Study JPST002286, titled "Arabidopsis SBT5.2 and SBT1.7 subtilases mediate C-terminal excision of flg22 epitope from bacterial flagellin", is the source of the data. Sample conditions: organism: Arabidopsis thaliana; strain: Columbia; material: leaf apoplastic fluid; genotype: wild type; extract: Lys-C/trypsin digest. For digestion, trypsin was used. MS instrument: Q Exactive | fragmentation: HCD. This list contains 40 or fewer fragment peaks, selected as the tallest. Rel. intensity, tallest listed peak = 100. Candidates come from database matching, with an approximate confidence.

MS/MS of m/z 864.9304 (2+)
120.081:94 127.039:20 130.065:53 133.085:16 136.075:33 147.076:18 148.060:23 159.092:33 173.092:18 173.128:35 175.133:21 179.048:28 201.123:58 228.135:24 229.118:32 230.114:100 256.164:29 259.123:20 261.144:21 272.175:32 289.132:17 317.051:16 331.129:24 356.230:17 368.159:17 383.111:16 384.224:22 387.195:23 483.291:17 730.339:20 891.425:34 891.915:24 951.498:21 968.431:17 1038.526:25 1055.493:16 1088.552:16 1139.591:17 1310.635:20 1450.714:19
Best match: VGVAGVMSHISTGGGASLE
Reliability: 99%
Lower-ranked matches: none
Modified residues: none; Formula: C72H121N21O26S; Theoretical neutral mass: 1727.8512 Da; Intensity explained: 26%; Bond coverage: 10 of 18; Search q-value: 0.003; Precursor neutral mass: 1727.846 Da; Order taken from the database: V1-V3, A4-G5, M7-H9, A16-S17
Peak assignments:
- 148.060: y1
- 228.135: int GVA
- 256.164: b3
- 261.144: y2
- 356.230: a5
- 384.224: b5
- 483.291: b6
- 891.425: y10
- 951.498: b10
- 1038.526: b11
- 1139.591: b12
- 1310.635: b15
- 1450.714: b17-H2O